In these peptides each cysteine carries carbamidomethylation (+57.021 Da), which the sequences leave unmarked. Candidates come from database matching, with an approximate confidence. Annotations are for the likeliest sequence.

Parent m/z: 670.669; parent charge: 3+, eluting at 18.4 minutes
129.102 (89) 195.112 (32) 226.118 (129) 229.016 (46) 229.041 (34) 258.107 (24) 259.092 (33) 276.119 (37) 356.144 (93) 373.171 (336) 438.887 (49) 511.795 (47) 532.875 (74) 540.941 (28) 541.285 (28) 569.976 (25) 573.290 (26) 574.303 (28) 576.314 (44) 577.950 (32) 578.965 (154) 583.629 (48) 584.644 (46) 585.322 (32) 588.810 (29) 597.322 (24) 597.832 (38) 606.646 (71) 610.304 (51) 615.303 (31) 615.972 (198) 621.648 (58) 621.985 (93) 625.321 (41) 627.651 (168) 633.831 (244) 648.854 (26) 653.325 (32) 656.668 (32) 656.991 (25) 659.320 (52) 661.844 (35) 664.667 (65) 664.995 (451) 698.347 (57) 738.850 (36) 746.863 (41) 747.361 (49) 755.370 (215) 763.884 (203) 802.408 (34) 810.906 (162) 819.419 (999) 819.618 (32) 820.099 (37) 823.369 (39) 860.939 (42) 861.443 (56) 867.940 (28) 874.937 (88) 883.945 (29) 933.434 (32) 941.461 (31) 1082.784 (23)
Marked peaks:
  226.12 internal PQ
  258.11 y2-H2O
  259.09 y2-NH3
  276.12 y2
  356.14 y3-NH3
  373.17 y3
  511.80 b9^2+
  576.31 b10^2+
  615.30 y5
  625.32 b11-NH3^2+
  633.83 b11^2+
  664.67 precursor-H2O^3+
  665.00 precursor-NH3^3+
  698.35 b12^2+
  746.86 b13-NH3^2+
  747.36 b13-NH3^2+ isotope
  755.37 b13^2+
  810.91 b14-NH3^2+
  819.42 b14^2+
  867.94 b15^2+
  941.46 y16^2+
Likeliest peptide: KGPLARRNEEDENKPQE (firm, 99%)
Modified residues: none
Molecular formula: C82H136N28O31
Explained intensity: 57%
Bond coverage: 8 of 16
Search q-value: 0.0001
From protein: Uncharacterized protein KIAA0513 (KIAA0513, O60268)
Position in protein: 253-269
Observed mass: 2008.985 Da
Residues the ladder does not order: G2-E9, Q16-E17

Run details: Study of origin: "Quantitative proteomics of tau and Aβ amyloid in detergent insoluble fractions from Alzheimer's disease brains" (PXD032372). The sample is from Homo sapiens. The sample: material: frontal cortex; clinical group: Alzheimer's disease. The protein sample was treated with Lys-N for digestion. Measured on Orbitrap Eclipse (HCD).